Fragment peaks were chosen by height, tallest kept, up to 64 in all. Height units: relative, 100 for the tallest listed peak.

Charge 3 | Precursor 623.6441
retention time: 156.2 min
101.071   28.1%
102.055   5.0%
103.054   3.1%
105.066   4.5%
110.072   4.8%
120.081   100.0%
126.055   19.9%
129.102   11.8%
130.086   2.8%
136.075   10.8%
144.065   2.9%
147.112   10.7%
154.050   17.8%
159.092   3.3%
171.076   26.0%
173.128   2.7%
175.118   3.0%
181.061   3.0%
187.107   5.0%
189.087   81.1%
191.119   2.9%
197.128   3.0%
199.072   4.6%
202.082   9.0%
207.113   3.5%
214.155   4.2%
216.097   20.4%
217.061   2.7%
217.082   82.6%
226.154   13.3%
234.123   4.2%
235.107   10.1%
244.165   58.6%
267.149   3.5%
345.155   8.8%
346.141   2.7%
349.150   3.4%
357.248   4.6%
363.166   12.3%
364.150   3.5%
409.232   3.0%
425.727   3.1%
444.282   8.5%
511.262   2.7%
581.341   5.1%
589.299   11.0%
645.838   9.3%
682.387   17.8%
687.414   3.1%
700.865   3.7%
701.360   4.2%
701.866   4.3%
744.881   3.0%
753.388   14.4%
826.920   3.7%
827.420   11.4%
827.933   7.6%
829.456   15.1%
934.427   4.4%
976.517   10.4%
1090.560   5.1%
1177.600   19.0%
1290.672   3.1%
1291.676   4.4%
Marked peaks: {"y1+": 147.11, "y2+": 244.17, "y3+": 357.25, "y4+": 444.28, "y5+": 581.34, "y6+": 682.39, "y7+": 829.46, "y8+": 976.52, "y9+": 1090.56, "y10+": 1177.60, "y10++": 589.30, "y11+": 1290.67, "y11++": 645.84, "y13++": 753.39, "y14++": 826.92, "b2+": 217.08, "b3+": 364.15, "y1-H2O+": 129.10, "y1-NH3+": 130.09, "y2-H2O+": 226.15, "y12-H2O++": 700.87, "y12-NH3++": 701.36, "y13-NH3++": 744.88, "b2-H2O+": 199.07, "b3-H2O+": 346.14, "a2+": 189.09, "int. SN": 202.08, "int. FS-CO": 207.11, "int. SQ": 216.10, "int. FS": 235.11, "int. FSQ-H2O": 345.16, "int. SNF": 349.15, "int. FSQ": 363.17, "Q immonium": 101.07, "E immonium": 102.06, "H immonium": 110.07, "F immonium": 120.08, "y12-NH3++ M+1": 701.87, "y11+ M+1": 1291.68}
Best hit: SEFSQLSNFFTHSLPK (very strong)
PTMs: none; Molecular formula: C86H125N21O26; Theoretical neutral mass: 1867.9105 Da; Precursor error: +0.0 ppm; Bond coverage: 13 of 15; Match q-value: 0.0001; Species: Macaca mulatta; Precursor neutral mass: 1867.910 Da; Residues the ladder does not order: S1-E2, S4-Q5

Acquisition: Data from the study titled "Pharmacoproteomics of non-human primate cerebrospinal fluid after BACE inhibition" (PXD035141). This one is from Macaca mulatta. Conditions of this sample: material: cerebrospinal fluid. The protease here was trypsin. Tandem mass spectra were obtained on Q Exactive by means of HCD fragmentation.